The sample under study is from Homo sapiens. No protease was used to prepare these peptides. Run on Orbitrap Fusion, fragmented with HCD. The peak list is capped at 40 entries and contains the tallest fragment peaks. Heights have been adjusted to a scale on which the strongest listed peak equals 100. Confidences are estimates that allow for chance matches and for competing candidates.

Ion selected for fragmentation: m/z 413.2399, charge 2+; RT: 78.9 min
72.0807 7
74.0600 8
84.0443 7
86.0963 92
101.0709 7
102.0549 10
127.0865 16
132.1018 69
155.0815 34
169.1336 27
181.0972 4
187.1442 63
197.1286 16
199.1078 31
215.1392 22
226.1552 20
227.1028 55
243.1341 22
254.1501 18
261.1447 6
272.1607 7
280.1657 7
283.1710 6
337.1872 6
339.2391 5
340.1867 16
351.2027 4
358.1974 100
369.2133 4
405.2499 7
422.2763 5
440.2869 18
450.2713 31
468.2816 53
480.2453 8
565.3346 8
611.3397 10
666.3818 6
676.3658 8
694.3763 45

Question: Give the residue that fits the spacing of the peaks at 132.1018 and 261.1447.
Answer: Subtraction gives 129.0429, which matches the residue mass of glutamate (E) (129.0426).

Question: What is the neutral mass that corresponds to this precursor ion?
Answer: The calculation (m/z − 1.00728) × 2 returns 824.465 Da.

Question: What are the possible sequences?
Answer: TLGPVPEI
Match confidence: secure

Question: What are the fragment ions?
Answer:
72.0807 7 Imm-V
74.0600 8 a1
84.0443 7 Imm-E-H2O
86.0963 92 Imm-L/I
101.0709 7 ?
102.0549 10 Imm-E
127.0865 16 internal GP-CO
132.1018 69 y1
155.0815 34 internal GP
169.1336 27 ?
181.0972 4 ?
187.1442 63 a2
197.1286 16 b2-H2O
199.1078 31 internal PE-CO
215.1392 22 b2
226.1552 20 ?
227.1028 55 internal PE
243.1341 22 y2-H2O
254.1501 18 b3-H2O
261.1447 6 y2
272.1607 7 b3
280.1657 7 ?
283.1710 6 ?
337.1872 6 ?
339.2391 5 ?
340.1867 16 y3-H2O
351.2027 4 b4-H2O
358.1974 100 y3
369.2133 4 b4
405.2499 7 ?
422.2763 5 ?
440.2869 18 a5
450.2713 31 b5-H2O
468.2816 53 b5
480.2453 8 ?
565.3346 8 b6
611.3397 10 y6
666.3818 6 a7
676.3658 8 b7-H2O
694.3763 45 b7